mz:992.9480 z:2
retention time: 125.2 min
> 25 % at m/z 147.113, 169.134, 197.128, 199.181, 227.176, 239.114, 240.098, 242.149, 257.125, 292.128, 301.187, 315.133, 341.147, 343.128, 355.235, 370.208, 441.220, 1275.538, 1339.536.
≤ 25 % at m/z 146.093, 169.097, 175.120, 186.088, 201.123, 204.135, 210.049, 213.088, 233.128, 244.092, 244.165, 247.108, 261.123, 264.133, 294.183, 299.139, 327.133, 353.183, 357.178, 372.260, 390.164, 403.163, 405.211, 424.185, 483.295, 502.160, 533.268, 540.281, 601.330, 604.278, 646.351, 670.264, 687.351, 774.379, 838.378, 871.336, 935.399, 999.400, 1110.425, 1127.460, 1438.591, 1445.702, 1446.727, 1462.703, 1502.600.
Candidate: ILQQYPDQ[Deamidated]C[Carbamidomethyl]SFYM[Oxidation]FK
Reliability: medium, 80%
Also possible: something unlisted (very low, 20%)
Peak annotations: {"y1": 147.113, "a2": 199.181, "b2": 227.176, "y2": 294.183, "b3": 355.235, "int. LQQ": 370.208, "y3-17": 424.185, "y3": 441.220, "b4": 483.295, "int. PDQ[Deamidated]C[Carbamidomethyl]": 502.160, "y4-64": 540.281, "y4": 604.278, "b5": 646.351, "y10^2": 670.264, "y5-64": 687.351, "y6-64": 774.379, "y6": 838.378, "y13-17^2": 871.336, "y8-17": 1110.425, "y8": 1127.460, "y10-64": 1275.538, "y10": 1339.536, "y11": 1502.600}

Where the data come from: The study's record names Caenorhabditis elegans and Homo sapiens. The protease used was trypsin. Note that the data were acquired on Q Exactive HF with HCD fragmentation.